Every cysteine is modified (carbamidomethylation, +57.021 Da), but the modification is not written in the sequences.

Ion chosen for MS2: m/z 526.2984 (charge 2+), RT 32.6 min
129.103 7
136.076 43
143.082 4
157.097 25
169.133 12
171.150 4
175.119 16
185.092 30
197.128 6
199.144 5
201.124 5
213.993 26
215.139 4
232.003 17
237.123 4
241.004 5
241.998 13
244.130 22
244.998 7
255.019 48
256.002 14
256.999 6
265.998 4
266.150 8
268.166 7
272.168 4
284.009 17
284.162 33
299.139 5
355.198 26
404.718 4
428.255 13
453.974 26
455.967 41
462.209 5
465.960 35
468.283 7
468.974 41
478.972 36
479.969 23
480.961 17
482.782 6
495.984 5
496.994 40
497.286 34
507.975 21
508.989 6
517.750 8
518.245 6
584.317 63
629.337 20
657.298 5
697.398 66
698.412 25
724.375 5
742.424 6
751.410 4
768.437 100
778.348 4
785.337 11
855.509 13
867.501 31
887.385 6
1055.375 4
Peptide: SPVALSPQPR, probability 99%
Error: +0.1 ppm | Share of listed intensity explained: 40% | Bonds covered: 8 of 9 | Source protein: TOX high mobility group box family member 4 (TOX4, O94842)
Assigned peaks:
a2 157.10
y1 175.12
b2 185.09
b3-H2O 266.15
internal-PVA 268.17
y2 272.17
b3 284.16
b4 355.20
b5 468.28
y9^2+ 482.78
y4 497.29
y5 584.32
y6 697.40
y7-NH3 751.41
y7 768.44
y8 867.50

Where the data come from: The sample analysed here came from Homo sapiens. The data were collected using HCD fragmentation.